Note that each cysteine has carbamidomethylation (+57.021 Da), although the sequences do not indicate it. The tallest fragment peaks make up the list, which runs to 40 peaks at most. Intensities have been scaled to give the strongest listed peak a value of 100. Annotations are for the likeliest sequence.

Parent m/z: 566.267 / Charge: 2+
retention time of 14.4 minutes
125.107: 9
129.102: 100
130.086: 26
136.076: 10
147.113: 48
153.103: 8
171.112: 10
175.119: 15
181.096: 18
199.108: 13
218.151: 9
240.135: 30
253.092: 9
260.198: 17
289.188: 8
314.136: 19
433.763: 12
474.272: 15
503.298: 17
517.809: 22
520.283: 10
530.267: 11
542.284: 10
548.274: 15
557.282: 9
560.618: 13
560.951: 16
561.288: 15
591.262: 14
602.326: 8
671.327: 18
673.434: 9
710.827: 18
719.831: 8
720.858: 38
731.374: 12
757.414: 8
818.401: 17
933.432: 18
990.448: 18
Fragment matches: {"y1": 147.113, "y2": 218.151, "y3": 289.188, "y5": 474.272, "y6": 602.326, "y7": 731.374, "y8": 818.401, "y9": 933.432, "y10": 990.448, "b2": 199.108, "b3": 314.136, "y1-18": 129.102, "y1-17": 130.086, "b2-18": 181.096, "a2": 171.112}
Candidate peptides:
1. [Acetyl]-VGDSEQGQAAK | 85%
Chemical formula: C45H74N14O20; Calculated mass: 1130.5204 Da; Bonds covered: 9 of 10; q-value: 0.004; From protein: Apolipoprotein A-II (apoa2, A0A8P4KSP4); Protein's organism: Dicentrarchus labrax; Observed mass: 1130.519 Da

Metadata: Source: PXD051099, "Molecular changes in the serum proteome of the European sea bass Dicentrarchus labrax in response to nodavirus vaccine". The biological material was derived from Dicentrarchus labrax. Experimental condition: material: blood serum. Cleaved with trypsin. Instrument of acquisition: Orbitrap Exploris 480.